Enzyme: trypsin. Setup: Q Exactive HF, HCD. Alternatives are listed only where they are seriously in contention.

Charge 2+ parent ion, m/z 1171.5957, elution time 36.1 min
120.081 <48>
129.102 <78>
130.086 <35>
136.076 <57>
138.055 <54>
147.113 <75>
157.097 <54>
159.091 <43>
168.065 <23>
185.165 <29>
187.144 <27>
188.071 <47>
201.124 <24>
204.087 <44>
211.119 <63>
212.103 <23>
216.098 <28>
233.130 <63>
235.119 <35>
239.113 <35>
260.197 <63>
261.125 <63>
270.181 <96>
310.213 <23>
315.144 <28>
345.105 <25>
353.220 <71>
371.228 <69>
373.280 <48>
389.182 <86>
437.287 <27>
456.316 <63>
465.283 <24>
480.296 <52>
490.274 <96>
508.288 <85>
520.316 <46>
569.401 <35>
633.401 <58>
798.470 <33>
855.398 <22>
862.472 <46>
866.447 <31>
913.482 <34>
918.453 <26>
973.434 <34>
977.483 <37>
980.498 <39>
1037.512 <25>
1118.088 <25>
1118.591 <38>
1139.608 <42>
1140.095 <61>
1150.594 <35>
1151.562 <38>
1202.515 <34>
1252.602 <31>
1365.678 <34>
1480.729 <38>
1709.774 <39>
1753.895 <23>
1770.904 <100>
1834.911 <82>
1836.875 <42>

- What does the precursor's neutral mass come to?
  The expression (m/z − 1.00728) × 2 evaluates to 2341.177 Da.

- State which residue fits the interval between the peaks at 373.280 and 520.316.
  The interval measures 147.036 and matches methionine (M) with oxidation, residue mass 147.035.

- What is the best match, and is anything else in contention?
  [Carbamyl]-IITHPNFNGNTLDNDIM[Oxidation]LIK
Assignment confidence: 85%
Next best: other, probability 15%

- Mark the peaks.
  - imm(F), 120.081
- a1, 129.102
- y1-NH3, 130.086
- y1, 147.113
- b1, 157.097
- TH-CO internal, 211.119
- PN internal, 212.103
- NT internal, 216.098
- IM[Oxidation]-CO internal, 233.130
- HP internal, 235.119
- TH internal, 239.113
- y2, 260.197
- IM[Oxidation] internal, 261.125
- b2, 270.181
- DND internal, 345.105
- b3-H2O, 353.220
- b3, 371.228
- y3, 373.280
- y4-CH4SO, 456.316
- a4, 480.296
- b4-H2O, 490.274
- b4, 508.288
- y4, 520.316
- y5-CH4SO, 569.401
- y5, 633.401
- y7-CH4SO, 798.470
- b15++, 855.398
- y7, 862.472
- b7, 866.447
- y8, 977.483
- b8, 980.498
- b9, 1037.512
- b10, 1151.562
- b11, 1252.602
- b12, 1365.678
- b13, 1480.729
- b15, 1709.774
- y16-CH4SO, 1770.904
- y16, 1834.911

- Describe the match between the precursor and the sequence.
  Taking 1171.5941 as the calculated m/z, the error equals +1.4 ppm.

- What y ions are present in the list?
  y1, y2, y3, y4, y5, y7, y8 and y16.

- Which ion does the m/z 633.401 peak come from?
  Peak m/z 633.401 -> y5: the last 5 residues (IMLIK), charge 1+.